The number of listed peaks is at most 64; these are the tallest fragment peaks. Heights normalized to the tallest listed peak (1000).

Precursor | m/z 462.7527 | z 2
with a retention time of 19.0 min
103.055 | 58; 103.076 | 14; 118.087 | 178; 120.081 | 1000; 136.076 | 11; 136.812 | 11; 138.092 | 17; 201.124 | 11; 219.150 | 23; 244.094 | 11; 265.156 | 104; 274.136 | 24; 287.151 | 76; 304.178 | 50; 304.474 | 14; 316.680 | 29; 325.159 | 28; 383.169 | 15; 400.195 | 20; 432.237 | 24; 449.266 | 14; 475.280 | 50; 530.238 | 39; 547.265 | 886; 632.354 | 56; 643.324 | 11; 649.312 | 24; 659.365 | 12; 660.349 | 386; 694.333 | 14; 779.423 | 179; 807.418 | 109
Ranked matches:
- FRQDLFV	0.98
Monoisotopic mass: 923.4865 Da
Precursor mass error: +4.7 ppm
From protein: Gas vesicle protein GvpC (gvpC, A0ACC7S114)
Residues the ladder does not order: F1-R2
Peaks accounted for:
103.055 | 58 [?]; 103.076 | 14 [?]; 118.087 | 178 [y1]; 120.081 | 1000 [immonium F]; 136.076 | 11 [?]; 136.812 | 11 [?]; 138.092 | 17 [?]; 201.124 | 11 [?]; 219.150 | 23 [?]; 244.094 | 11 [int(QD)]; 265.156 | 104 [y2]; 274.136 | 24 [b4++]; 287.151 | 76 [b2-NH3]; 304.178 | 50 [b2]; 304.474 | 14 [?]; 316.680 | 29 [?]; 325.159 | 28 [?]; 383.169 | 15 [?]; 400.195 | 20 [int(RQD)]; 432.237 | 24 [b3]; 449.266 | 14 [?]; 475.280 | 50 [?]; 530.238 | 39 [b4-NH3]; 547.265 | 886 [b4]; 632.354 | 56 [a5]; 643.324 | 11 [b5-NH3]; 649.312 | 24 [?]; 659.365 | 12 [?]; 660.349 | 386 [b5]; 694.333 | 14 [?]; 779.423 | 179 [a6]; 807.418 | 109 [b6]

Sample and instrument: Organism of origin: Dolichospermum flos-aquae 04-10. Experimental condition: material: purified gas vesicles; treatment: cross-linker DSSO. Cleaved with trypsin. Instrument = Q Exactive HF; fragmentation = HCD.